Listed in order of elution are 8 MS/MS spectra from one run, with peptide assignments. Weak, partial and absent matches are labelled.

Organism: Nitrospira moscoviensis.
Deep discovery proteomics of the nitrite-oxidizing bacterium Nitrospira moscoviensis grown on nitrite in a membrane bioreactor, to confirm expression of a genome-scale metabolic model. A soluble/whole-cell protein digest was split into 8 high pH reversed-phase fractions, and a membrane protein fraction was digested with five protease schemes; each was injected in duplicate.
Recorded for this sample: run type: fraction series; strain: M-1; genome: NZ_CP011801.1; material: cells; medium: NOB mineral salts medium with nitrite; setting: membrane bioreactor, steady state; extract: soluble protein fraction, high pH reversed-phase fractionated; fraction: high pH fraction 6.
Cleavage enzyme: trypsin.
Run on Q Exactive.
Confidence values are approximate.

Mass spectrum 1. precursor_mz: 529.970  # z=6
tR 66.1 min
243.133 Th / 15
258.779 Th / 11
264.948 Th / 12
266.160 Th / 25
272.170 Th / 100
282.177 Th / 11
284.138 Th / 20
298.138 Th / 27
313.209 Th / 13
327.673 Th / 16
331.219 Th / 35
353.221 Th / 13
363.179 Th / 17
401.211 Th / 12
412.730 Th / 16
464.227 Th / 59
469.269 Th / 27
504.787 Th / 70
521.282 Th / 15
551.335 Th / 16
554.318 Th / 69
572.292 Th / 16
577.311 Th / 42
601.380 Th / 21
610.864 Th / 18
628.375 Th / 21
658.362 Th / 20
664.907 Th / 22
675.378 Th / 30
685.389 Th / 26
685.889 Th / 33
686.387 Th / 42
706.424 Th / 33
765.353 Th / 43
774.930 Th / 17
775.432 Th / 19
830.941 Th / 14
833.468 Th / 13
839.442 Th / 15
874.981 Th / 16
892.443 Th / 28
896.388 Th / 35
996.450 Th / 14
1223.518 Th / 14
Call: KHVLVEKPVAVQPAEAQELVALAVAHDRR with an M+1 precursor
Match confidence: confident, 99%
Calculated mass: 3172.7833 Da
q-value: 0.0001
Species: Nitrospira moscoviensis
Residues the ladder does not order: K1-H2, V3-E6, K7-A10, V11-Q12, A16-Q17, A23-V24, A25-D27
Annotated peaks: 266.160: b2, 298.138: int. PAE, 313.209: y2-H2O, 327.673: y5^2, 331.219: y2, 412.730: y7^2, 469.269: y8^2, 504.787: y9^2, 551.335: b10^2, 554.318: y10^2, 610.864: y11^2, 664.907: b12^2, 675.378: y12^2, 706.424: b6, 774.930: y14^2, 775.432: y14^2 13C, 830.941: y15-NH3^2, 839.442: y15^2, 874.981: y16^2

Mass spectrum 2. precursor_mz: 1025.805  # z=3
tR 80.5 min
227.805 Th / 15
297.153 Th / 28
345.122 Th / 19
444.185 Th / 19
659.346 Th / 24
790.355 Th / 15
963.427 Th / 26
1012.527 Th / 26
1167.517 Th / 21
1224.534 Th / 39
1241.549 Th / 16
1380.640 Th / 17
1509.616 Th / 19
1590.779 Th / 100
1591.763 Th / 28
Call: IQKGEYWGTGQGGFGGNLGGFGGGTSGEGWR with an M+1 precursor
Match confidence: possible, 60%
Lower-ranked matches: other (possible, 40%)
Annotated peaks: 963.427: y10, 1167.517: y12, 1224.534: y13

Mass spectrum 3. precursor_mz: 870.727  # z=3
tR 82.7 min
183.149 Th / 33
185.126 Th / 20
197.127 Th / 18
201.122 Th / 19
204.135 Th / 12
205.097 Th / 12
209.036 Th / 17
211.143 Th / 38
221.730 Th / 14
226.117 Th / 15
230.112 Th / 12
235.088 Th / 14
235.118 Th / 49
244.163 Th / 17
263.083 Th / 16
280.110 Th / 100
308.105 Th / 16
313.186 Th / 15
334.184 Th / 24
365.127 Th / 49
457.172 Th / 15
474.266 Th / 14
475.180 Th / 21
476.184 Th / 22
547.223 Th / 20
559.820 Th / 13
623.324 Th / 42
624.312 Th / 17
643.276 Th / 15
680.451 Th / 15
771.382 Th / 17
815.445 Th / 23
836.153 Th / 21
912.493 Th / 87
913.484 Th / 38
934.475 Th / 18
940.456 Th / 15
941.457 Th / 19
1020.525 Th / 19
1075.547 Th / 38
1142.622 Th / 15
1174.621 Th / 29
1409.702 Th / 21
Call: C(cam)FGFDSAAETDPHVYPPWGQTVK with an M+1 precursor
Match confidence: probable, 90%
Calculated mass: 2608.1693 Da
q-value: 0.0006
Species: Nitrospira moscoviensis
Residues the ladder does not order: C1-F2, F4-H13, P17-K23
Annotated peaks: 230.112: int. SAA, 280.110: a2, 308.105: b2, 334.184: int. PHV, 365.127: b3, 815.445: y7, 912.493: y8, 1075.547: y9, 1174.621: y10

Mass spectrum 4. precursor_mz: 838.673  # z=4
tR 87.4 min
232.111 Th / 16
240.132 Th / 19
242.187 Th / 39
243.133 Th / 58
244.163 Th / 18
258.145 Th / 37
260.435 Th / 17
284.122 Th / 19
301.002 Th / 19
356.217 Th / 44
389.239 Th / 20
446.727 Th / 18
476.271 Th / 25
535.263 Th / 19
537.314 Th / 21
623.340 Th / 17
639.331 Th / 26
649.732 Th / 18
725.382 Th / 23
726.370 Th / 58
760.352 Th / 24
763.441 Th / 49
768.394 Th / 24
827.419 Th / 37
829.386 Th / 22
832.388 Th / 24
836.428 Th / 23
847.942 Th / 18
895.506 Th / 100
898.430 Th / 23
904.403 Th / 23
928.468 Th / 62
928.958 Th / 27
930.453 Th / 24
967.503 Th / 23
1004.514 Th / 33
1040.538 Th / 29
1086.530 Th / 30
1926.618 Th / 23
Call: IELKPEQEYIVDNSHLVAWSATTSYSIEK with an M+1 precursor
Match confidence: probable, 90%
Calculated mass: 3349.6718 Da
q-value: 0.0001
Species: Nitrospira moscoviensis
Residues the ladder does not order: I1-E2, K4-E8, Y9-H15, L16-V17, A18-W19, S20-A21, I27-K29
Annotated peaks: 242.187: int. LK, 243.133: b2, 258.145: y2-H2O, 356.217: b3, 389.239: y3, 476.271: y4, 535.263: y10-NH3^2, 639.331: y5, 726.370: y6, 760.352: int. PEQEYI, 827.419: y7, 898.430: b15^2, 928.468: y8, 967.503: b8, 1004.514: b17^2, 1086.530: y10

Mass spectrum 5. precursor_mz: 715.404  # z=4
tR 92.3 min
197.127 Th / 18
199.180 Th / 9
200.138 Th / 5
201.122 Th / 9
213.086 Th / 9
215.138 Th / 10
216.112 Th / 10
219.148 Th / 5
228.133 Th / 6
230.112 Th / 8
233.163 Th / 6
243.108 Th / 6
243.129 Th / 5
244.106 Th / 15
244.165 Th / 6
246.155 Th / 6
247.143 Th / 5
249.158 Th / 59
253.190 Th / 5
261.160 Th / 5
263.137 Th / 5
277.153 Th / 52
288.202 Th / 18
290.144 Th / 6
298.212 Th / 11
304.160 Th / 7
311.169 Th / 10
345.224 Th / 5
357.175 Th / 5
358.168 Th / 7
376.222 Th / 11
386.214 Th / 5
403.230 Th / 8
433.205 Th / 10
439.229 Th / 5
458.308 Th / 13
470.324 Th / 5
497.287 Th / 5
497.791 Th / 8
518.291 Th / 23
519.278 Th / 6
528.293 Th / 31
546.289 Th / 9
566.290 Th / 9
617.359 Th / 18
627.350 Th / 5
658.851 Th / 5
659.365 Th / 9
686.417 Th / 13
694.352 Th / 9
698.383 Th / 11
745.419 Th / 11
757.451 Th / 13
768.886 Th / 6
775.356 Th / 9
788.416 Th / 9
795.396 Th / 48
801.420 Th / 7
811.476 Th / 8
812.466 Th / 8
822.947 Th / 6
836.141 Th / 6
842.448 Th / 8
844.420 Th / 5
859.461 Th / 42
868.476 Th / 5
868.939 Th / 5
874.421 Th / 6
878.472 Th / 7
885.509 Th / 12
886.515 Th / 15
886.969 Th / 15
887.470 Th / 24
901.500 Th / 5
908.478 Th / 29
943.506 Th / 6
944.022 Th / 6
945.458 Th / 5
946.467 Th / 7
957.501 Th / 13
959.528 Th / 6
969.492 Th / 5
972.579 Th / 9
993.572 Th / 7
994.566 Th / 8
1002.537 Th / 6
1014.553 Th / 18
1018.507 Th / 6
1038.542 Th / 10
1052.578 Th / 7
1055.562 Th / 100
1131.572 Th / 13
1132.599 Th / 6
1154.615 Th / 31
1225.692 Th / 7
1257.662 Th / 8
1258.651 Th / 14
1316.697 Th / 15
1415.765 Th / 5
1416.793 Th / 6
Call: KKPAYTVAILGATGAVGKETLEILEER with an M+1 precursor
Match confidence: probable, 90%
Calculated mass: 2856.5961 Da
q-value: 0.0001
Species: Nitrospira moscoviensis
Residues the ladder does not order: K1-I9, G11-A12, T13-A15, G17-K18, E26-R27
Annotated peaks: 304.160: y2, 386.214: b7-NH3^2, 433.205: y3, 546.289: y4, 566.290: y9^2, 658.851: y11^2, 659.365: y5, 788.416: y6, 822.947: y15^2, 878.472: y17-NH3^2, 886.969: y17^2, 887.470: y17^2 13C, 901.500: y7, 943.506: y18^2, 972.579: b9, 1002.537: y8, 1131.572: y9, 1316.697: y11, 1415.765: y12

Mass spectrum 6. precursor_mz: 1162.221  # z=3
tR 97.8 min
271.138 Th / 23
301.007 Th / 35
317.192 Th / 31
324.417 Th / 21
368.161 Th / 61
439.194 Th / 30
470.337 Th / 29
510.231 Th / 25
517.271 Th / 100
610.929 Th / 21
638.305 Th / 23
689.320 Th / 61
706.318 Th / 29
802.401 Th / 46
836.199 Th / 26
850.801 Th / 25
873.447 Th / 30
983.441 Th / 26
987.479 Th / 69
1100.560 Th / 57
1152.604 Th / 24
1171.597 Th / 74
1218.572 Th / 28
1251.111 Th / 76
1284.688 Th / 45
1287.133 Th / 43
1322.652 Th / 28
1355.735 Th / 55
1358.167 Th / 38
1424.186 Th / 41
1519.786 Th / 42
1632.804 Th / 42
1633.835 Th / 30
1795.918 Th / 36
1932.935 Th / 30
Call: GYFAQAMAAAPQSGQAHYNYALALNALGDAEAAR with an M+2 precursor
Match confidence: probable, 90%
Calculated mass: 3481.6473 Da
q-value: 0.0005
Species: Nitrospira moscoviensis
Residues the ladder does not order: G1-F3, Q5-A6, M7-A10, P11-A16, N19-Y20, G28-D29, A30-E31, A32-R34
Annotated peaks: 271.138: int. AQA, 317.192: y3, 368.161: b3, 439.194: b4, 510.231: int. YFAQ, 517.271: y5, 638.305: b6, 689.320: y7, 802.401: y8, 873.447: y9, 987.479: y10, 1100.560: y11, 1171.597: y12, 1251.111: y24^2, 1284.688: y13, 1355.735: y14, 1632.804: y16, 1795.918: y17, 1932.935: y18

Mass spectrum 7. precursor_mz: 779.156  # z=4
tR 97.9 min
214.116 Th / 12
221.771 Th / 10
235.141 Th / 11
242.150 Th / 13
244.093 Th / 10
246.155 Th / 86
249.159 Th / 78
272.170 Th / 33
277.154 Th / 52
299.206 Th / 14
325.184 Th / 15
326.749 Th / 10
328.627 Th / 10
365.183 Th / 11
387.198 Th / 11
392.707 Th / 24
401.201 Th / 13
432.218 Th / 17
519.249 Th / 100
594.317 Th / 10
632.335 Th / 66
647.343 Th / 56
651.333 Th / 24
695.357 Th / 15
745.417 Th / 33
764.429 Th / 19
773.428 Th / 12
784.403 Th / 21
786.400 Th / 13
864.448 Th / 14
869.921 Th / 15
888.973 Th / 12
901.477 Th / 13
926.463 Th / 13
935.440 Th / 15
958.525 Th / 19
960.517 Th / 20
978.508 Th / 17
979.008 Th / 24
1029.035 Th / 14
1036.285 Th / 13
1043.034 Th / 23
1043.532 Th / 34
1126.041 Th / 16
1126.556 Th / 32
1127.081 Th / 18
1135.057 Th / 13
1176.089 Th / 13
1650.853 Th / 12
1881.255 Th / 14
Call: TLDAIHLASALQLQDHLDEPSVLISADAR with an M+1 precursor
Match confidence: probable, 85%
Lower-ranked matches: other (unlikely, 15%)
Calculated mass: 3111.6200 Da
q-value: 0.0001
Species: Nitrospira moscoviensis
Residues the ladder does not order: T1-A4, I5-L7, A8-H16, L17-D18, P20-V22, A26-D27, A28-R29
Annotated peaks: 242.150: int. LQ, 244.093: int. QD, 246.155: y2, 401.201: b4, 432.218: y4, 519.249: y5, 632.335: y6, 745.417: y7, 764.429: b7, 864.448: b16^2, 978.508: b18^2, 979.008: b18^2 13C, 1043.034: b19^2, 1043.532: b19^2 13C, 1126.556: b21-NH3^2, 1176.089: b22-NH3^2

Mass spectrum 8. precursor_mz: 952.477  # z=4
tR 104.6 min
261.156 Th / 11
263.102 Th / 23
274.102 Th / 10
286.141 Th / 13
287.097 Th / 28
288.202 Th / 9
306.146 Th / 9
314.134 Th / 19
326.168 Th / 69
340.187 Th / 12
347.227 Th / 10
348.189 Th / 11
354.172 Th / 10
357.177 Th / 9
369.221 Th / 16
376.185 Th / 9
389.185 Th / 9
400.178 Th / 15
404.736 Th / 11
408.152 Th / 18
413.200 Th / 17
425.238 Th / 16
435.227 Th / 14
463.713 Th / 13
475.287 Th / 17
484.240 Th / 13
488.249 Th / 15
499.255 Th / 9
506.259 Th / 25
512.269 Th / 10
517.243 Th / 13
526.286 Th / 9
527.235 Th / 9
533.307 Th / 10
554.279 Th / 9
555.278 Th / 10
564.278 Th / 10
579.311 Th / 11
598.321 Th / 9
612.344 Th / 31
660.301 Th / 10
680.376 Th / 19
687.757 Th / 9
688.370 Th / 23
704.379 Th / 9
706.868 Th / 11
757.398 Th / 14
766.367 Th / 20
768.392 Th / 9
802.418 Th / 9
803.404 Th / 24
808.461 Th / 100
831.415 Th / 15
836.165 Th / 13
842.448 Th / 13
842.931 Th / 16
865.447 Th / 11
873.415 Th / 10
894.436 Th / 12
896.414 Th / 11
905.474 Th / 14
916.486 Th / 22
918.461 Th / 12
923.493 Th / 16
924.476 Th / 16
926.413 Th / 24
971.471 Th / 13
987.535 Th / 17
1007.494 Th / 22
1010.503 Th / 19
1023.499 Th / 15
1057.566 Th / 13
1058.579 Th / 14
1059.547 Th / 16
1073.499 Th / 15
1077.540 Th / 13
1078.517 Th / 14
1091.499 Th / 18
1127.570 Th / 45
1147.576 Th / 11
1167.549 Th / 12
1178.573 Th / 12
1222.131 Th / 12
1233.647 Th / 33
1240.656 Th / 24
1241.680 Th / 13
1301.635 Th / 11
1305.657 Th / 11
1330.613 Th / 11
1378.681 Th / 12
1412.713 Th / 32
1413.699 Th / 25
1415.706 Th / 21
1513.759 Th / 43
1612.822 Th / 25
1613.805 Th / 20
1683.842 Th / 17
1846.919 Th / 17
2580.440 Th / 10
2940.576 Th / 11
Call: NDGINETLSFLASPEVVTAYAVTGDLGFDPVHQTVK with an M+2 precursor
Match confidence: probable, 90%
Calculated mass: 3803.8894 Da
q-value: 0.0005
Species: Nitrospira moscoviensis
Residues the ladder does not order: N1-G3, N5-F10, L11-S13, P14-V16, V17-A19, G24-D25, G27-F28, P30-V31, T34-K36
Annotated peaks: 274.102: int. TGD, 286.141: int. DGI, 287.097: b3, 306.146: int. AYA, 314.134: int. SPE, 326.168: int. PEV, 347.227: y3, 348.189: int. LSF, 357.177: int. INE, 400.178: b4, 404.736: y7^2, 413.200: int. SPEV, 425.238: int. PEVV, 475.287: y4, 526.286: int. PEVVT, 612.344: y5, 706.868: y13^2, 757.398: y14^2, 808.461: y7, 842.448: y16^2, 905.474: y26^3, 923.493: y8, 926.413: b9-H2O, 1059.547: y20^2, 1073.499: b10-H2O, 1091.499: b10, 1127.570: y10, 1222.131: y23^2, 1240.656: y11, 1412.713: y13, 1513.759: y14, 1612.822: y15, 1683.842: y16, 1846.919: y17